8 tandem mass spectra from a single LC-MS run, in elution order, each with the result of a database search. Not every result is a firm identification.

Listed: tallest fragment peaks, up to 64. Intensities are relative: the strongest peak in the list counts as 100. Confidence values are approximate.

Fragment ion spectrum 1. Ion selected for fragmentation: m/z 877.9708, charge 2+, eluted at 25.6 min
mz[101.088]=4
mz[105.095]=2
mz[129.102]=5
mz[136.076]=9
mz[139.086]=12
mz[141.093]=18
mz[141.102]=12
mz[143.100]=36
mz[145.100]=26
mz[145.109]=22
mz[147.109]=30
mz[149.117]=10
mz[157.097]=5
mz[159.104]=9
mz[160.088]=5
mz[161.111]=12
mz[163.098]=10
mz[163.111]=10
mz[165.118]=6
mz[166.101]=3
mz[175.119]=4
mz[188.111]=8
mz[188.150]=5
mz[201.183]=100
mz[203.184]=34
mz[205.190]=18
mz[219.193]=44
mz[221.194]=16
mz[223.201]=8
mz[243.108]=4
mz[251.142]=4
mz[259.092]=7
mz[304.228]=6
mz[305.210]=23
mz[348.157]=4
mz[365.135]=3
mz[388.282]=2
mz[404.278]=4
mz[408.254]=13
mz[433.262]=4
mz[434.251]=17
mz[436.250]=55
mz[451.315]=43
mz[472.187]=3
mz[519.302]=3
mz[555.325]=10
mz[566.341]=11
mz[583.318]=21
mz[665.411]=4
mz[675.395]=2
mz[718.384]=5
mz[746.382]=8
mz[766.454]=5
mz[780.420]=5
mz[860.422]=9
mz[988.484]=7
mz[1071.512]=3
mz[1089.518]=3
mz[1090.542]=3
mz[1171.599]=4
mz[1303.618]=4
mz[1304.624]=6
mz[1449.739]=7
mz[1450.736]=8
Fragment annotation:
451.315 y1 +K[iTRAQ8plex]
566.341 y2 +D
665.411 y3 +V
766.454 y4 +T
436.250 b1 +[iTRAQ8plex]-M
583.318 b2 +F
746.382 b3 +Y
860.422 b4 +N
988.484 b5 +Q
1089.518 b6 +T
1303.618 b8 +VD
1071.512 b6-18
408.254 a1
555.325 a2
718.384 a3
136.076 Imm-Y
305.210 cleaved tag
1304.624 b8+i
Likeliest peptide: [iTRAQ8plex]-MFYNQTVDK[iTRAQ8plex] via the M+1 peak, 99%

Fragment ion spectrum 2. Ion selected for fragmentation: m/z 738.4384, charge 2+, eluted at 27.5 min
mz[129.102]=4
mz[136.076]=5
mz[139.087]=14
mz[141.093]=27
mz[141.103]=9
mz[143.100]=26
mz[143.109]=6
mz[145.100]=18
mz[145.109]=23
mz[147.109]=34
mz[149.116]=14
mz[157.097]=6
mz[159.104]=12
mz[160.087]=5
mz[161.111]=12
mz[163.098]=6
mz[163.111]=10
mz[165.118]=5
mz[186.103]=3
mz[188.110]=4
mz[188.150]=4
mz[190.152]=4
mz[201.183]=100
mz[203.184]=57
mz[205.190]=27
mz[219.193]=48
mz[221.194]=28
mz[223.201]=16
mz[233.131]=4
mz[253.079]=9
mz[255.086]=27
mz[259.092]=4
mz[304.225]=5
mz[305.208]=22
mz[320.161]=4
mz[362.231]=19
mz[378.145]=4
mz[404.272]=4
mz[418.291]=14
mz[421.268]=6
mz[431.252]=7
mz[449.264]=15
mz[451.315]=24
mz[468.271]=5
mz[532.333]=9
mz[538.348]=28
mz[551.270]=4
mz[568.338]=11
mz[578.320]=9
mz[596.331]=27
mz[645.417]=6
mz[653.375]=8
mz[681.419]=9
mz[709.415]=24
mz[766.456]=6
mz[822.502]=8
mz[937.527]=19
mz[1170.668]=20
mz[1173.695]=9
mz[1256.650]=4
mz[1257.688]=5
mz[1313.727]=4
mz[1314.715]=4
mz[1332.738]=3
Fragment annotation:
451.315 y1 +K[iTRAQ8plex]
538.348 y2 +S
653.375 y3 +D
766.456 y4 +L
362.231 b1 +[iTRAQ8plex]-G
449.264 b2 +S
596.331 b3 +F
709.415 b4 +L
822.502 b5 +L
937.527 b6 +D
431.252 b2-18
578.320 b3-18
421.268 a2
568.338 a3
681.419 a4
305.208 cleaved tag
Likeliest peptide: [iTRAQ8plex]-GSFLLDSK[iTRAQ8plex] via the M+1 peak, 99%

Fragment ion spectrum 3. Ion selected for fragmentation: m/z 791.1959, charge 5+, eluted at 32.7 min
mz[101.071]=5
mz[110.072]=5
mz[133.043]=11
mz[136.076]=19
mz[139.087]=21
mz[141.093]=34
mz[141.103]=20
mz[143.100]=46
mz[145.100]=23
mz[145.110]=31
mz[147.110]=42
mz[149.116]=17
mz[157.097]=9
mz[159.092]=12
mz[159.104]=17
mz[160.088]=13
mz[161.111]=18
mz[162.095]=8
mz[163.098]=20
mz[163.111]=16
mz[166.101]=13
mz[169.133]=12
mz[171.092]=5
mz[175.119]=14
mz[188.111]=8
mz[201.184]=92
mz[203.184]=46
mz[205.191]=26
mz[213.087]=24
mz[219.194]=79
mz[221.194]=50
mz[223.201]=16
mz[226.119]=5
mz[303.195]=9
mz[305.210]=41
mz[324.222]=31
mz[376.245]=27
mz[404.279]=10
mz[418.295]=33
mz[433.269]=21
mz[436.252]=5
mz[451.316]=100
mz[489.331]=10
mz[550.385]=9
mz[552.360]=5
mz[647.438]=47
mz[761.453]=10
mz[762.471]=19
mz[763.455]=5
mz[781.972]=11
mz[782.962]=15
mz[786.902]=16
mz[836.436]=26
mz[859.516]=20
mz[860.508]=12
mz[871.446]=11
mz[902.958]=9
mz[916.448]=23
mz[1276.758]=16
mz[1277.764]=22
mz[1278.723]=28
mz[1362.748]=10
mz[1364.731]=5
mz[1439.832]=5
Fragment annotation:
451.316 y1 +K[iTRAQ8plex]
550.385 y2 +V
647.438 y3 +P
324.222 y3(2+)
762.471 y4 +D
859.516 y5 +P
376.245 b1 +[iTRAQ8plex]-A
489.331 b2 +I
786.902 b11(2+)
836.436 b12(2+) +V
916.448 b13(2+) +C[Carbamidomethyl]
226.119 int. PAG
101.071 Imm-Q
110.072 Imm-H
133.043 Imm-C(cam)
136.076 Imm-Y
159.092 Imm-W
305.210 cleaved tag
Likeliest peptide: [iTRAQ8plex]-AIQYVQSHPDEVC[Carbamidomethyl]PAGWQEGDATM[Oxidation]VPDPVK[iTRAQ8plex] via the M+3 peak, 85%

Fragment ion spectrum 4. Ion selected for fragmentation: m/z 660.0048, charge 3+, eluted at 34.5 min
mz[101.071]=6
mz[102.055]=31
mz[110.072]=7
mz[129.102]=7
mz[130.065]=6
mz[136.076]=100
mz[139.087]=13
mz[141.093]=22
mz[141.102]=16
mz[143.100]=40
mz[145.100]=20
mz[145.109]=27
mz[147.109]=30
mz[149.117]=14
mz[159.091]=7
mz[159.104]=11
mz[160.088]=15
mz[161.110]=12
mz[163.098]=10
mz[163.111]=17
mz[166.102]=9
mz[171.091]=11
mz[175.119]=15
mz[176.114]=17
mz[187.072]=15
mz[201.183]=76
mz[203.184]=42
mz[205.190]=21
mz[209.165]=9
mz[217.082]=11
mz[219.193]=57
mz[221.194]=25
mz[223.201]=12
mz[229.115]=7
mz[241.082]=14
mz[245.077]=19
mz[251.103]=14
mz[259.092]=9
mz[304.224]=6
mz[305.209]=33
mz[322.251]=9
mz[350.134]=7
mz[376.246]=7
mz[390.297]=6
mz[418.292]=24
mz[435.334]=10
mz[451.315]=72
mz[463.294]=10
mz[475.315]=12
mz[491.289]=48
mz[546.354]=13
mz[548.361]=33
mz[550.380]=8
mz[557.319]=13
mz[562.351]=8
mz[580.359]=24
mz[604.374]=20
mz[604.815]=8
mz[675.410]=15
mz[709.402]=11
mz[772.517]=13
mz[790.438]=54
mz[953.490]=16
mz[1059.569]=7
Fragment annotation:
451.315 y1 +K[iTRAQ8plex]
580.359 y2 +E
709.402 y3 +E
491.289 b1 +[iTRAQ8plex]-W
604.374 b2 +L
675.410 b3 +A
790.438 b4 +D
953.490 b5 +Y
562.351 y2-18
463.294 a1
350.134 int. ADY
102.055 Imm-E
136.076 Imm-Y
159.091 Imm-W
305.209 cleaved tag
Likeliest peptide: [iTRAQ8plex]-WLADYADEEEK[iTRAQ8plex] via the M+1 peak, 99%

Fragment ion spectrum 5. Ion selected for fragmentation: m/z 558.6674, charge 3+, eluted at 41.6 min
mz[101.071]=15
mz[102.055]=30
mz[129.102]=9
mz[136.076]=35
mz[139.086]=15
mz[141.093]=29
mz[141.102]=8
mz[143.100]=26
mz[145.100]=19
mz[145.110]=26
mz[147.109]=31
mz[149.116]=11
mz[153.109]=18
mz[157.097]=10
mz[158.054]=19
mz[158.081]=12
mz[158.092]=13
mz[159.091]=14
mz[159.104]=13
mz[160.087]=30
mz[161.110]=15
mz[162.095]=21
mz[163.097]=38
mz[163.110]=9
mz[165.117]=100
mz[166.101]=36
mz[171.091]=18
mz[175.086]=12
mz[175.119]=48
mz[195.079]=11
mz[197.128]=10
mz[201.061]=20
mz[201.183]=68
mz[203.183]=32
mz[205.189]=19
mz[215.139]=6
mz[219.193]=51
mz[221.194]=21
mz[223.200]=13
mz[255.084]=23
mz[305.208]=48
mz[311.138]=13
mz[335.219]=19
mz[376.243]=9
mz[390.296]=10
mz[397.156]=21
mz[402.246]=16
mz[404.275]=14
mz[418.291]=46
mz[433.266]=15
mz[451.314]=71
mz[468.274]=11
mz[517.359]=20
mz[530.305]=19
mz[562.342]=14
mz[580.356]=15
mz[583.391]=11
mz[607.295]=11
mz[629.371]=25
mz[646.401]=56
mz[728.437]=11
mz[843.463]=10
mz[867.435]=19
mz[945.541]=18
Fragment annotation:
175.119 y1 +R
402.246 y4 +VGA
530.305 y5 +Q
629.371 y6 +V
728.437 y7 +V
843.463 y8 +D
418.291 b1 +[iTRAQ8plex]-I
517.359 b2 +V
646.401 b3 +E
945.541 b6 +IAD
158.092 y1-17
390.296 a1
101.071 Imm-Q
102.055 Imm-E
Likeliest peptide: [iTRAQ8plex]-IVEIADVVQVGAR via the M+1 peak, 99%

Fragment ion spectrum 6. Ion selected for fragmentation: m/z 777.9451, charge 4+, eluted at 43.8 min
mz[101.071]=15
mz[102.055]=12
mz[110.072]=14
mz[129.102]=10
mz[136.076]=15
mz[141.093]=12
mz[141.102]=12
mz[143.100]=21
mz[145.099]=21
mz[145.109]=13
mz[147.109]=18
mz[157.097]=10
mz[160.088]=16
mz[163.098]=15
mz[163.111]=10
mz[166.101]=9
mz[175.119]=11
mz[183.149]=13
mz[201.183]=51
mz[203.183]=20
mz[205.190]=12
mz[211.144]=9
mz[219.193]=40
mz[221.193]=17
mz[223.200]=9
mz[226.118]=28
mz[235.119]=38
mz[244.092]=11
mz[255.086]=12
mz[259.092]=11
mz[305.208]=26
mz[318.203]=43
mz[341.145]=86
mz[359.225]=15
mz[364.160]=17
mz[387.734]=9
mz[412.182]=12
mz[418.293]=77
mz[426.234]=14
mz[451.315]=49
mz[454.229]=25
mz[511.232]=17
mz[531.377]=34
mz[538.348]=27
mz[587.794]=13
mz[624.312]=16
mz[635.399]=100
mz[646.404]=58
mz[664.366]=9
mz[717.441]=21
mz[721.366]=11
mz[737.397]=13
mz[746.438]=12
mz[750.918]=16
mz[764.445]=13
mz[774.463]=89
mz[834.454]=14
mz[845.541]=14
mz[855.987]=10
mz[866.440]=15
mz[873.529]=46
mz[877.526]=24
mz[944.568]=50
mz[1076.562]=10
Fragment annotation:
451.315 y1 +K[iTRAQ8plex]
538.348 y2 +S
635.399 y3 +P
318.203 y3(2+)
764.445 y4 +E
877.526 y5 +L
750.918 y10(2+)
855.987 y12(2+) +PL
418.293 b1 +[iTRAQ8plex]-L
531.377 b2 +L
646.404 b3 +D
717.441 b4 +A
774.463 b5 +G
873.529 b6 +V
944.568 b7 +A
746.438 y4-18
845.541 a6
129.102 int. GV-28
157.097 int. GV
183.149 int. IP-28
211.144 int. IP
226.118 int. PQ
235.119 int. PH
244.092 int. QD
341.145 int. PQD
364.160 int. PHE
412.182 int. APQD
454.229 int. PQDI
624.312 int. PHEFI
664.366 int. PQDIPL
721.366 int. PLPHEF
737.397 int. PHEFIL
101.071 Imm-Q
102.055 Imm-E
110.072 Imm-H
Likeliest peptide: [iTRAQ8plex]-LLDAGVAPQDIPLPHEFILEPSK[iTRAQ8plex] via the M+1 peak, 90%

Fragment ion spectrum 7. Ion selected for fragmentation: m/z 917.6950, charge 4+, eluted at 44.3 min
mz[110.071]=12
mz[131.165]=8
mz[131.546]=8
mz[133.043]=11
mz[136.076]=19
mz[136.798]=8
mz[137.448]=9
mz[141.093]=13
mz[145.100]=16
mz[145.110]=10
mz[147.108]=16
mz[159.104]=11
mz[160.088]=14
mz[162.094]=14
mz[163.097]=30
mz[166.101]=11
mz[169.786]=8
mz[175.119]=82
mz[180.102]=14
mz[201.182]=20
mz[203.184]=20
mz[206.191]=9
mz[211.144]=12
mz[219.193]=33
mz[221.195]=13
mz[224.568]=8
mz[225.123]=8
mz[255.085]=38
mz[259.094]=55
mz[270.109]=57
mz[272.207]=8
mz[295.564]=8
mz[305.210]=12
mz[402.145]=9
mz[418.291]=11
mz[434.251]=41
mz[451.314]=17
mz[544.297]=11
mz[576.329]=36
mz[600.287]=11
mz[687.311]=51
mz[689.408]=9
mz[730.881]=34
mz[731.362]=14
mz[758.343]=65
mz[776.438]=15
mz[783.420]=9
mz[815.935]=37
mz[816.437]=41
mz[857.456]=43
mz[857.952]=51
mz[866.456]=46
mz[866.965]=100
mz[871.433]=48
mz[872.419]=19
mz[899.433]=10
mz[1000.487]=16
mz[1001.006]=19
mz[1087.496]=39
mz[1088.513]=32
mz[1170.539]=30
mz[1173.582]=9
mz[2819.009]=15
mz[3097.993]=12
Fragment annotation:
175.119 y1 +R
600.287 y4 +YFD
687.311 y5 +S
758.343 y6 +A
871.433 y7 +I
1000.487 y8 +E
1087.496 y9 +S
434.251 b1 +[iTRAQ8plex]-E
576.329 b3 +AA
689.408 b4 +L
776.438 b5 +S
730.881 b11(2+)
815.935 b13(2+) +GI
866.456 b14(2+) +T
1001.006 b17(2+) +PGD
1170.539 y10-64
857.456 b14-18(2+)
857.952 b14-17(2+)
270.109 int. PGD
133.043 Imm-C(cam)
136.076 Imm-Y
305.210 cleaved tag
816.437 b13(2+)+i
866.965 b14(2+)+i
Likeliest peptide: [iTRAQ8plex]-EAALSIANDRN[Deamidated]GITPGDC[Carbamidomethyl]SALM[Oxidation]SEIASYFDR via the M+2 peak, 75%; [iTRAQ8plex]-EAALSIAN[Deamidated]DRNGITPGDC[Carbamidomethyl]SALM[Oxidation]SEIASYFDR via the M+2 peak, 15%

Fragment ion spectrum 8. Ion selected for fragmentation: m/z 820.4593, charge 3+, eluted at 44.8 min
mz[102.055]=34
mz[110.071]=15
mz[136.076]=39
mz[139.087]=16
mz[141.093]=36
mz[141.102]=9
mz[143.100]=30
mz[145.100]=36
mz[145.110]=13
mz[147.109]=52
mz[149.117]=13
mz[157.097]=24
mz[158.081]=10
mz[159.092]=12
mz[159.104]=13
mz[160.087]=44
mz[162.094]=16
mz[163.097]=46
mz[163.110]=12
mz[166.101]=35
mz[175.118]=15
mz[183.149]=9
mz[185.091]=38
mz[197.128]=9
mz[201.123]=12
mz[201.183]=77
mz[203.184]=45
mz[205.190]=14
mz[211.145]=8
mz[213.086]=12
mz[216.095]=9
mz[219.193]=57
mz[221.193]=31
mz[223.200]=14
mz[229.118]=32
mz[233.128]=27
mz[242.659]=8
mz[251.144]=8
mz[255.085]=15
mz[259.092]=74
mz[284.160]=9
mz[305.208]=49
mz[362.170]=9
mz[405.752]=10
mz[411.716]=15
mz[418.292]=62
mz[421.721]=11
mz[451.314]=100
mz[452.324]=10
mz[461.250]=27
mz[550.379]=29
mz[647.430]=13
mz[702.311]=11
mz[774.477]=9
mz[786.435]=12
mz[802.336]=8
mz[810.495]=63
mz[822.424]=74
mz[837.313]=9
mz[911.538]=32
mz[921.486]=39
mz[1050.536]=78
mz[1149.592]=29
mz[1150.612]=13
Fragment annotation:
451.314 y1 +K[iTRAQ8plex]
550.379 y2 +V
810.495 y4 +PY
405.752 y4(2+)
911.538 y5 +T
418.292 b1 +[iTRAQ8plex]-L
822.424 b5
921.486 b6 +V
1050.536 b7 +E
1149.592 b8 +V
102.055 Imm-E
136.076 Imm-Y
305.208 cleaved tag
Likeliest peptide: [iTRAQ8plex]-LGTMDVEVIDAVTPYVK[iTRAQ8plex] via the M+1 peak, 99%

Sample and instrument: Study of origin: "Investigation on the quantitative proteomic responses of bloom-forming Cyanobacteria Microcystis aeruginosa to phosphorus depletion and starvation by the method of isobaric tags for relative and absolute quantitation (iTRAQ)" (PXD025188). Sample from Microcystis aeruginosa. Sample details: strain: FACHB-905; material: cells; medium: BG-11 with varied phosphorus; time: 7 days; mixed conditions: phosphorus 5.4 mg/L (2 replicates), 0.054 mg/L (3 replicates), 0 mg/L (3 replicates); fraction: SCX fraction 7. Protein digestion was performed with trypsin. The measurements used Q Exactive HF as the mass spectrometer and HCD for fragmentation.